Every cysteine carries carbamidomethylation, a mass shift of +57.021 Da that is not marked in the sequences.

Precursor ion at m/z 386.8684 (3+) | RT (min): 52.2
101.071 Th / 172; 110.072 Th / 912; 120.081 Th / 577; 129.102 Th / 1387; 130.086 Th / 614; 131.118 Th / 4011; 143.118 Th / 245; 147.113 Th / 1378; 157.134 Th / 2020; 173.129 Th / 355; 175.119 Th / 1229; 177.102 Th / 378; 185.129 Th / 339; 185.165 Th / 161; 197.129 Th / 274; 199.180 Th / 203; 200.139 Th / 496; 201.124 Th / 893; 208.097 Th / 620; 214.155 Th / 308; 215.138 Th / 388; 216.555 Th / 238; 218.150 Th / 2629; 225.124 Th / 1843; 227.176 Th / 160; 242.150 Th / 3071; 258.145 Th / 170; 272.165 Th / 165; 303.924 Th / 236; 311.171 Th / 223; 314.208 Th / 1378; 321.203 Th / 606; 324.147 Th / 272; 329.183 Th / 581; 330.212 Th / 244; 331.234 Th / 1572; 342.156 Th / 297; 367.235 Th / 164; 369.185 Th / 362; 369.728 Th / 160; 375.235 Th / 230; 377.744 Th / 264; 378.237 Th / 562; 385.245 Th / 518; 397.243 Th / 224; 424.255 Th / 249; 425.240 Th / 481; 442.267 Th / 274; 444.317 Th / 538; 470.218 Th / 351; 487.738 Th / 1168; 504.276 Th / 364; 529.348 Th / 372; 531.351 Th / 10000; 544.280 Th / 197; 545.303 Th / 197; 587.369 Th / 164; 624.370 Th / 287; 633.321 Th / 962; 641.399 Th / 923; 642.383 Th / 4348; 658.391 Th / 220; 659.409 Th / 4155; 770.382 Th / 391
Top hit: AIGFHEESLR, confident
Modifications: none; Chemical formula: C51H79N15O16; Error: +0.4 ppm; Explained intensity: 21%; Bond coverage: 8 of 9; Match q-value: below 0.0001; From protein: Rhophilin-2 (Rhpn2, Q8BWR8); Species: Mus musculus; Precursor neutral mass: 1157.583 Da
Marked peaks:
Imm-H	110.072
Imm-F	120.081
a2	157.134
y1	175.119
b2	185.129
a3	214.155
b3	242.150
internal-GFH	342.156
y3	375.235
y8 2+	487.738
y4	504.276
y9 2+	544.280
y5	633.321
y6	770.382

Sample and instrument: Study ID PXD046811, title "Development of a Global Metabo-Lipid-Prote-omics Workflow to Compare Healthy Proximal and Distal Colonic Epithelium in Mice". The sample originates from Mus musculus. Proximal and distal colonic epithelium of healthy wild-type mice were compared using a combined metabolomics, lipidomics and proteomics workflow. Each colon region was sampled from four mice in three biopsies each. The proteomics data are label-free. Sample details: genotype: wild type; health: healthy. enzyme=trypsin. Spectra were recorded on Q Exactive HF-X using HCD fragmentation.